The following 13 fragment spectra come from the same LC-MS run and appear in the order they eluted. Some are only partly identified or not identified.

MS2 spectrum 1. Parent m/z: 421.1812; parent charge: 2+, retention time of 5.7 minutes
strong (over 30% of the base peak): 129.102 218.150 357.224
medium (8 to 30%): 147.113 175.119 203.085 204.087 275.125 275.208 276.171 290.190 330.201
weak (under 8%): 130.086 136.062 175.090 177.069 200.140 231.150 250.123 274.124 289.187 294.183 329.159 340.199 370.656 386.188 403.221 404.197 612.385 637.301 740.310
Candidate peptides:
1. TCGKSDCK - 75%
2. none of these - 25%
Identified fragments:
- 129.102: y1-H2O
- 130.086: y1-NH3
- 147.113: y1
- 177.069: a2
- 250.123: y2
- 370.656: y7^2
- 637.301: y6
- 740.310: y7

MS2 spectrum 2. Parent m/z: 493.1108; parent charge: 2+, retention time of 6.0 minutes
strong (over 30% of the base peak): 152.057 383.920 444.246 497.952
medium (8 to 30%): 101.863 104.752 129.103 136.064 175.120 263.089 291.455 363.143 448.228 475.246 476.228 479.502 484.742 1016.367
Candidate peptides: no confident match

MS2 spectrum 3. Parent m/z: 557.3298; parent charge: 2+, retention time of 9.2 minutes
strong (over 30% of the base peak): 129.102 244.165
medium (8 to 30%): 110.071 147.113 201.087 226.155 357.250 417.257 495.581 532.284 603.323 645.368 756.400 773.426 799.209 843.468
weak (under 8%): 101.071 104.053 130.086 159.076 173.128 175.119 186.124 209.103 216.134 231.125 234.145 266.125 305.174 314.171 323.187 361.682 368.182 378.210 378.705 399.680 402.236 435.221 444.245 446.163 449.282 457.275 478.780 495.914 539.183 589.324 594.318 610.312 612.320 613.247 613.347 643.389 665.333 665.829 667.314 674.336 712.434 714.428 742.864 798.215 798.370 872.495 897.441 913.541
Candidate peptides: no reliable match
A peptide near this m/z would explain some peaks: GKHQSEMVQLDKNR (3+), giving y1 175.119, b2 186.124, y3 417.257, y4 532.284, y5 645.368, b6 667.314, y6 773.426, y7 872.495

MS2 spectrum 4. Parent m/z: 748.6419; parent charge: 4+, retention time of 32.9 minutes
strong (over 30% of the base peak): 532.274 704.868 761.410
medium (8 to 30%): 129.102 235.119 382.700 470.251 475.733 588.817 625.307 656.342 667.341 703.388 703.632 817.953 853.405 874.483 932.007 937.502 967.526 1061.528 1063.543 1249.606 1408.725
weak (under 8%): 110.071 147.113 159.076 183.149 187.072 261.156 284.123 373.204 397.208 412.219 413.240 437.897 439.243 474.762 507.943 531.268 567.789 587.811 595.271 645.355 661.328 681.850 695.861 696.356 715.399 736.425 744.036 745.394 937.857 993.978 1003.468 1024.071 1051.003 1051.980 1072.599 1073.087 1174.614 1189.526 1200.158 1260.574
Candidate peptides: unidentified

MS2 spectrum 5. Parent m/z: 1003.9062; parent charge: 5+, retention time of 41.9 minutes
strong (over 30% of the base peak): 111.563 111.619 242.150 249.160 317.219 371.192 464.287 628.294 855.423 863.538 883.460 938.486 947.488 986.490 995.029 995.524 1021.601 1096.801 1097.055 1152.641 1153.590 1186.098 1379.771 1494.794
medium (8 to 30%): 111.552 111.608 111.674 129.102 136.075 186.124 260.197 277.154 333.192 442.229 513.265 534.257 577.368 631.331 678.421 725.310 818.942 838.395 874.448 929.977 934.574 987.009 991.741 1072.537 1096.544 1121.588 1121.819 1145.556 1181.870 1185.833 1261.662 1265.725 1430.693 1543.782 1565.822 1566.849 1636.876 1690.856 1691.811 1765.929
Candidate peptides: no peptide assigned
A peptide near this m/z would explain some peaks: LQEAADNLMSAGKTLFGKI (2+), giving b2 242.150, y2 260.197, y3 317.219, b3 371.192, b4 442.229, y4 464.287, b5 513.265, y5 577.368, b6 628.294, y6 678.421, b8 855.423, y8 863.538, y9 934.574, y10 1021.601, y11 1152.641, y12 1265.725, y13 1379.771, b14 1430.693, y14 1494.794, b15 1543.782, y16 1636.876, b16 1690.856

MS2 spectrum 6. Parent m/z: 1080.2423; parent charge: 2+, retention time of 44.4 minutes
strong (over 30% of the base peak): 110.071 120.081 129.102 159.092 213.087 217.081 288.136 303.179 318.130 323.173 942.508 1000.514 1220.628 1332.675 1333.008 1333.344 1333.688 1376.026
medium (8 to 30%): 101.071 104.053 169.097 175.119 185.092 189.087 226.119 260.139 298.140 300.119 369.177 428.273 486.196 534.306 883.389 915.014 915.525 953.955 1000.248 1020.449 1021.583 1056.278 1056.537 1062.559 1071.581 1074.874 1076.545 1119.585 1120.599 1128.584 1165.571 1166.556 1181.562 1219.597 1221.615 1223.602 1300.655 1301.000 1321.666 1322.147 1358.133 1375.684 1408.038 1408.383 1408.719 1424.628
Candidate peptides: no confident match

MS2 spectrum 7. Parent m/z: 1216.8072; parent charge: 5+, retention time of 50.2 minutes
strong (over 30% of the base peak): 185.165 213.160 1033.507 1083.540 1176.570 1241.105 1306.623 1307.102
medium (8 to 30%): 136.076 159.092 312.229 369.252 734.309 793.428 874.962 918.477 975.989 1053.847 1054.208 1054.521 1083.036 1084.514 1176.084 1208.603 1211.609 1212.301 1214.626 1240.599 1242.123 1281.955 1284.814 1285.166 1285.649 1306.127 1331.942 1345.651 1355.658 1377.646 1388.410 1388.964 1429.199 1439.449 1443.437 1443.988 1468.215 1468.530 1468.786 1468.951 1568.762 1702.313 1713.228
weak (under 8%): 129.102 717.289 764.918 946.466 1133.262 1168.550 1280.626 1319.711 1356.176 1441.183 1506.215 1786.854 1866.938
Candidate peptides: no peptide assigned

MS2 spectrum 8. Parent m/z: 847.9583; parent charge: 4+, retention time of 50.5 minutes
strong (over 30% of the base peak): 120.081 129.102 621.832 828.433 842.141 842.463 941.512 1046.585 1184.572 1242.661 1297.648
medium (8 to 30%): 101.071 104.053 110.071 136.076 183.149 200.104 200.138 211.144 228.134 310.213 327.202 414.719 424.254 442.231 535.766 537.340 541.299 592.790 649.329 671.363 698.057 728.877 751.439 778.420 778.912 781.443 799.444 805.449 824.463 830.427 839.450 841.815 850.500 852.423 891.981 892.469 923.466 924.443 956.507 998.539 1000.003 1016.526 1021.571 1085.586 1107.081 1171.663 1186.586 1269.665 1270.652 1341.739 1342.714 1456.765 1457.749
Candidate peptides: unassigned

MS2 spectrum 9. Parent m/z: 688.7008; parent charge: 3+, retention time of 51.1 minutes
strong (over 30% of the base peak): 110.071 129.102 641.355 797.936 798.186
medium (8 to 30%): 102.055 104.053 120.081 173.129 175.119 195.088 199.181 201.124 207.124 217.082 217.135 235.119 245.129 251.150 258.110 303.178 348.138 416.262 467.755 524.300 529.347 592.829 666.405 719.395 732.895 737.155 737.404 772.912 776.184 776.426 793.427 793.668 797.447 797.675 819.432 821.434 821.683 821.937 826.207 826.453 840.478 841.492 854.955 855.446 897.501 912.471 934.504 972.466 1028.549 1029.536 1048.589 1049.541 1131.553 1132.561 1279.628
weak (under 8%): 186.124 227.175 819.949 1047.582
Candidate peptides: unassigned

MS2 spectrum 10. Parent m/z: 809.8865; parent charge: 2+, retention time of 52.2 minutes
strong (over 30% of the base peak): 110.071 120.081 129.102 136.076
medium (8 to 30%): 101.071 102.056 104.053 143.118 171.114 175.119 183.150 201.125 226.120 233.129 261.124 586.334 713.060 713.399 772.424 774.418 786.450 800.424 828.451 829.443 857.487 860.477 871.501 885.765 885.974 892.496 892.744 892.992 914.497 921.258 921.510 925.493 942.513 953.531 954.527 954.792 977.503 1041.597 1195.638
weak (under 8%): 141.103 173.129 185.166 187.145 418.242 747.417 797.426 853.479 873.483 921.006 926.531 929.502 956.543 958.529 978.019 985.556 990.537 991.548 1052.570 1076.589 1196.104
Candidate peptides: unknown

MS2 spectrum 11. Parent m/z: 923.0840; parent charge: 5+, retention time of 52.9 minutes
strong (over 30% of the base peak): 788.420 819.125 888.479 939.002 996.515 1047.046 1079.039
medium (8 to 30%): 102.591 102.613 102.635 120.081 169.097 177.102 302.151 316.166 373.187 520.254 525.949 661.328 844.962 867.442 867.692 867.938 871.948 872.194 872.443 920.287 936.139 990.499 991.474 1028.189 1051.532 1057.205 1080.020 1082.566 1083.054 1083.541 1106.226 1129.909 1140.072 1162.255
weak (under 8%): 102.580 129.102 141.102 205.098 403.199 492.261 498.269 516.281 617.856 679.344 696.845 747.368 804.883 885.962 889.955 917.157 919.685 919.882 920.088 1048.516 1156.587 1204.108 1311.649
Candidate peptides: not identified

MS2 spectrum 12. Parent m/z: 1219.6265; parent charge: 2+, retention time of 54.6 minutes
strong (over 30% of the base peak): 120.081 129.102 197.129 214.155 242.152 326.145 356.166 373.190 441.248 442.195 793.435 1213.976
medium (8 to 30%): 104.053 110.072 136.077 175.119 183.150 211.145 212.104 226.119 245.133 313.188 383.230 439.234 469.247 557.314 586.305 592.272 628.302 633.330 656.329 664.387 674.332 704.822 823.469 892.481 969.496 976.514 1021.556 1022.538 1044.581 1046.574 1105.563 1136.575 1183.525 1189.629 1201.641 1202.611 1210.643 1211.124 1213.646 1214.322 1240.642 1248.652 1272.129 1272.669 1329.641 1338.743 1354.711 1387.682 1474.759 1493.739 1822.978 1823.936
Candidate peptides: no confident match

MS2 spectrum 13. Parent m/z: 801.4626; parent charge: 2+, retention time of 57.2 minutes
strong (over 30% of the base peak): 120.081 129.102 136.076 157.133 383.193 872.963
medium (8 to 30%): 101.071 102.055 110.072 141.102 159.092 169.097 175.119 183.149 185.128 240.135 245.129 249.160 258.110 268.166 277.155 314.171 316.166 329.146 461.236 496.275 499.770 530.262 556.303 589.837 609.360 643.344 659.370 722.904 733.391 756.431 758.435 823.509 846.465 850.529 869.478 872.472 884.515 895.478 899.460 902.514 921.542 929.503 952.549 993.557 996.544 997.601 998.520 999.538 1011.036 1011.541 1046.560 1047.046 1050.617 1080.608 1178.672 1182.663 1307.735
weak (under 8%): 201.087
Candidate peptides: unassigned

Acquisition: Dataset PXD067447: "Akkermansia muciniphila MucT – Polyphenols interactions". Species: Akkermansia muciniphila ATCC BAA-835. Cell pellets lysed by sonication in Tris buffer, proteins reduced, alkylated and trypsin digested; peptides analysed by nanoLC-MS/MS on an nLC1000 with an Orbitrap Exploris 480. The sample: strain: MucT (ATCC BAA-835); material: cells; medium: basal medium; treatment: vehicle control; time: 21 h. Proteolytic enzyme: trypsin. The measurements used Orbitrap Exploris 480 as the mass spectrometer and HCD for fragmentation.